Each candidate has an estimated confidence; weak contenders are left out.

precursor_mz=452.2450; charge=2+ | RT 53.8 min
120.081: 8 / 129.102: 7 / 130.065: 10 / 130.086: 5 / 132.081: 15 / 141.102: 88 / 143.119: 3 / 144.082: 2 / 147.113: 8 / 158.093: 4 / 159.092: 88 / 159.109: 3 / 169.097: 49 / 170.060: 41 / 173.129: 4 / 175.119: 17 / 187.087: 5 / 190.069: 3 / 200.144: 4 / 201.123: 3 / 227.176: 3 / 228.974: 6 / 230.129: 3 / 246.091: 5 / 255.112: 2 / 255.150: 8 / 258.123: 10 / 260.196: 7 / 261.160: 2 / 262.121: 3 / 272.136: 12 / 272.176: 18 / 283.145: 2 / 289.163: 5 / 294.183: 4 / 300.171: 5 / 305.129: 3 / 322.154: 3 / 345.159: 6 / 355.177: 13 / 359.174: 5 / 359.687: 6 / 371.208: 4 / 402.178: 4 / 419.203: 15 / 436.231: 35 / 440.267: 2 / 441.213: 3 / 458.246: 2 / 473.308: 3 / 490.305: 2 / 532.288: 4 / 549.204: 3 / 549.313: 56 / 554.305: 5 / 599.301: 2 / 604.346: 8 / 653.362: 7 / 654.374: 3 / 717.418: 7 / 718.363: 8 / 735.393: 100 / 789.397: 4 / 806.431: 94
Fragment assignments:
| m/z | ion |
|---|---|
| 175.119 | y1 +R |
| 289.163 | y2 +N |
| 436.231 | y3 +F |
| 549.313 | y4 +I |
| 735.393 | y5 +W |
| 806.431 | y6 +A |
| 169.097 | b2 +PA |
| 355.177 | b3 +W |
| 158.093 | y1-NH3 |
| 272.136 | y2-NH3 |
| 419.203 | y3-NH3 |
| 532.288 | y4-NH3 |
| 718.363 | y5-NH3 |
| 359.687 | y5-NH3++ |
| 141.102 | a2 |
| 230.129 | internal-AW-CO |
| 258.123 | internal-AW |
| 261.160 | internal-IF |
| 262.121 | internal-FN |
| 272.176 | internal-WI-CO |
| 300.171 | internal-WI |
| 371.208 | internal-AWI |
| 120.081 | imm(F) |
| 159.092 | imm(W) |
First choice: PAWIFNR (prob. 99%)
Elemental formula: C44H62N12O9
Share of listed intensity explained: 74%
Cleavages seen: 6 of 6
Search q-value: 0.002
Neutral mass: 902.475 Da
Peptide ends: one end was not made by the enzyme

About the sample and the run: The sample: organism: Metallosphaera javensis; material: whole cells; treatment: none (host monoculture). Enzyme: trypsin. Fragmentation was carried out by HCD, with Orbitrap Exploris 480 as the instrument.